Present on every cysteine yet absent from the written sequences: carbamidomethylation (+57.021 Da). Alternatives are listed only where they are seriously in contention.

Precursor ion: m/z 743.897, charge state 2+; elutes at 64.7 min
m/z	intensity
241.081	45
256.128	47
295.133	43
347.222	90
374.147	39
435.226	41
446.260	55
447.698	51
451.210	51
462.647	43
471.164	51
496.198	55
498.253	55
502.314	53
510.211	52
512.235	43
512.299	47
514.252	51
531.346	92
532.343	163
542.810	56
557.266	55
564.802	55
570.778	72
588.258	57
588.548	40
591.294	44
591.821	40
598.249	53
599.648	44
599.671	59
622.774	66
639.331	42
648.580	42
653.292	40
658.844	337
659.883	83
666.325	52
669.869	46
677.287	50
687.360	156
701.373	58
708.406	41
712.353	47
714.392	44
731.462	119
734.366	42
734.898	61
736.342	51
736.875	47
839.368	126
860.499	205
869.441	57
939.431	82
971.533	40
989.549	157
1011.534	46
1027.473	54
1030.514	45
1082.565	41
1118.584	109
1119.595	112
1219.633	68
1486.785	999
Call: LGPTEEETVALLSK
Assignment confidence: 99%
Not ruled out: -
Calculated monoisotopic mass: 1485.7926 Da
Explained intensity: 53%
Backbone bonds with an ion: 10 of 13
Source protein: Inositol polyphosphate 1-phosphatase (INPP1, P21327)
Protein positions: 96-109
Stretches of unproven order: T8-V9, L12-K14
What each peak is:
241.081	45	?
256.128	47	internal GPT
295.133	43	?
347.222	90	y3
374.147	39	?
435.226	41	?
446.260	55	?
447.698	51	?
451.210	51	?
462.647	43	?
471.164	51	?
496.198	55	?
498.253	55	b5
502.314	53	?
510.211	52	?
512.235	43	?
512.299	47	?
514.252	51	?
531.346	92	y5
532.343	163	?
542.810	56	?
557.266	55	?
564.802	55	?
570.778	72	?
588.258	57	?
588.548	40	?
591.294	44	?
591.821	40	?
598.249	53	?
599.648	44	?
599.671	59	?
622.774	66	?
639.331	42	?
648.580	42	?
653.292	40	?
658.844	337	y12++
659.883	83	?
666.325	52	?
669.869	46	?
677.287	50	?
687.360	156	y13++
701.373	58	?
708.406	41	?
712.353	47	?
714.392	44	?
731.462	119	y7
734.366	42	?
734.898	61	prec-H2O++
736.342	51	?
736.875	47	?
839.368	126	b8-H2O
860.499	205	y8
869.441	57	?
939.431	82	?
971.533	40	y9-H2O
989.549	157	y9
1011.534	46	?
1027.473	54	b10
1030.514	45	?
1082.565	41	?
1118.584	109	y10
1119.595	112	y10 isotope
1219.633	68	y11
1486.785	999	prec

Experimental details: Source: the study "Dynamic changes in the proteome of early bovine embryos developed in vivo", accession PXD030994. The sample under study is from Bos taurus. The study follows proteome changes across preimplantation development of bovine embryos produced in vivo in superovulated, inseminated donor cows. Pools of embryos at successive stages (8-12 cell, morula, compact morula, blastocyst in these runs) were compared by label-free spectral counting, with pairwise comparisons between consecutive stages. Sample details: strain: Holstein (donor dams); material: pooled embryos; setting: developed in vivo; time: blastocyst. Digest: trypsin. Run on timsTOF Pro.